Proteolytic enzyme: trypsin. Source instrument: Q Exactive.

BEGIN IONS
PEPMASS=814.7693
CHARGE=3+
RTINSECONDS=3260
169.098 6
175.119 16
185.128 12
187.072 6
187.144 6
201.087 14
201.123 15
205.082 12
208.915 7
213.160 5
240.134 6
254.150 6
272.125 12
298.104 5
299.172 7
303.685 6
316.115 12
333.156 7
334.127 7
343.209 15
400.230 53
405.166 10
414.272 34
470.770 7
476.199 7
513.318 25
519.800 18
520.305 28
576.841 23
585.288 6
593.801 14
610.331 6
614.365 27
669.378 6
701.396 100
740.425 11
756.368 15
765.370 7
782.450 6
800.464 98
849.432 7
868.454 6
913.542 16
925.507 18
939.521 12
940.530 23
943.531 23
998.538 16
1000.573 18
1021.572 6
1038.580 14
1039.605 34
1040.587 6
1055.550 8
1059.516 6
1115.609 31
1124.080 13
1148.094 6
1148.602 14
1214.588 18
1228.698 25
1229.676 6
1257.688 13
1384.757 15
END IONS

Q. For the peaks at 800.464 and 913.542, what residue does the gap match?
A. The step is 113.078; leucine or isoleucine (L/I) has residue mass 113.084 and matches it.

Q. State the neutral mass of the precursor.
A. The calculation (m/z − 1.00728) × 3 returns 2441.286 Da.

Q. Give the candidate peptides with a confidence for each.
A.
  FGQNFLVDHGVIDSIVSTIGPAR, probability 0.99

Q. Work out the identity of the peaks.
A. 169.10 internal PA | 175.12 y1 | 201.12 internal SI | 213.16 internal LV | 299.17 y6-NH3 2+ | 333.16 b3 | 343.21 y3 | 400.23 y4 | 513.32 y5 | 614.37 y6 | 701.40 y7 | 756.37 b14-H2O 2+ | 765.37 b14 2+ | 782.45 y8-H2O | 800.46 y8 | 868.45 y17 2+ | 913.54 y9 | 998.54 y19 2+ | 1000.57 y10 | 1055.55 y20 2+ | 1115.61 y11 | 1148.09 y22 2+ | 1148.60 y22 2+ isotope | 1214.59 b11 | 1228.70 y12 | 1384.76 y14
Probable second peptide in the scan: IASVINAAAQVIAAEGE/2 at m/z 813.94, with 185.13 b2 | 205.08 y2 | 334.13 y3 | 476.20 y5 | 740.43 b8 | 939.52 b10